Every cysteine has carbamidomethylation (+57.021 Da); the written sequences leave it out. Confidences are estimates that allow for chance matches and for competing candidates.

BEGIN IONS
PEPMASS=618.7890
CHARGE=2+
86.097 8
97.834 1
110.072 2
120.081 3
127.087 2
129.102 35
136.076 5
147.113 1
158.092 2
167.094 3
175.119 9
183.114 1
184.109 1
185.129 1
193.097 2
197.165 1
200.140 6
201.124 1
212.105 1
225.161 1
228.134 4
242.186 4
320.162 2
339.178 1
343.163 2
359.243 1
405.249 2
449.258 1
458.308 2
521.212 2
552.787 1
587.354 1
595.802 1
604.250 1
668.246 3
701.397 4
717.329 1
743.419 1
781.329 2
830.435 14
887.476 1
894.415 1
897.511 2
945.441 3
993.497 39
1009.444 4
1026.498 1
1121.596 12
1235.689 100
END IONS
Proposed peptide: NLDLIM(ox)GCER [probable]
Monoisotopic mass: 1235.5638 Da
Mass error: -0.3 ppm
Matched intensity: 16%
Bonds covered: 6 of 9
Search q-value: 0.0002
From protein: Septum site-determining protein MinD (minD, A0A071KWM5)
Taxon: Pseudomonas aeruginosa
Measured neutral mass: 1235.563 Da
Matched peaks: [(175.119, "y1"), (521.212, "y4"), (668.246, "y5"), (781.329, "y6"), (894.415, "y7"), (1009.444, "y8"), (228.134, "b2"), (343.163, "b3"), (158.092, "y1-NH3"), (604.250, "y5-CH4SO"), (717.329, "y6-CH4SO"), (945.441, "y8-CH4SO"), (200.140, "a2"), (86.097, "Imm-L/I")]

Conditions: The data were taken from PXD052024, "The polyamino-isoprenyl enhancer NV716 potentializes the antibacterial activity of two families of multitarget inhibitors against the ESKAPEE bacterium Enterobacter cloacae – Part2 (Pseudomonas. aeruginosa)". The sample comes from Pseudomonas aeruginosa BWHPSA046. enzyme=trypsin. The instrument used was Q Exactive Plus. Fragment m/z values are singly charged equivalents where a charge could be assigned, and as recorded otherwise.